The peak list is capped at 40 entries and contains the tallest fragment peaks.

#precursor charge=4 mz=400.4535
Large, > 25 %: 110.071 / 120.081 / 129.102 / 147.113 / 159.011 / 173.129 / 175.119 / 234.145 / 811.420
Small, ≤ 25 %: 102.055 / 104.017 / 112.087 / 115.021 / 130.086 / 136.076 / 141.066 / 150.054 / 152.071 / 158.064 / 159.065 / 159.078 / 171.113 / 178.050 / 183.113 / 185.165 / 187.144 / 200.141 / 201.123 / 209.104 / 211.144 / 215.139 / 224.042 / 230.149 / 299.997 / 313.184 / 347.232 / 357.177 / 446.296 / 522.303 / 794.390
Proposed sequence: TKDDQSLGEFFRR
Confidence: 0.90
Modifications: none
Molecular formula: C69H107N21O23
Monoisotopic mass: 1597.7849 Da
Bond coverage: 4 of 12
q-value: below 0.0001
Source protein: Coproporphyrinogen III oxidase (cgoX, P32397)
Location: 146-158
Protein's organism: Bacillus subtilis
Precursor neutral mass: 1597.785 Da
Explained peaks: 175.12: y1, 313.18: y4^2+, 811.42: y6, 230.15: b2, 794.39: y6-NH3, 102.06: E immonium, 112.09: R-NH3 immonium, 120.08: F immonium

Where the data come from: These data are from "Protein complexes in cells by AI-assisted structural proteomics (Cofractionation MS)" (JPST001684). Sample: Bacillus subtilis subsp. subtilis str. 168. Enzyme used for proteolysis: trypsin. Instrument = Q Exactive.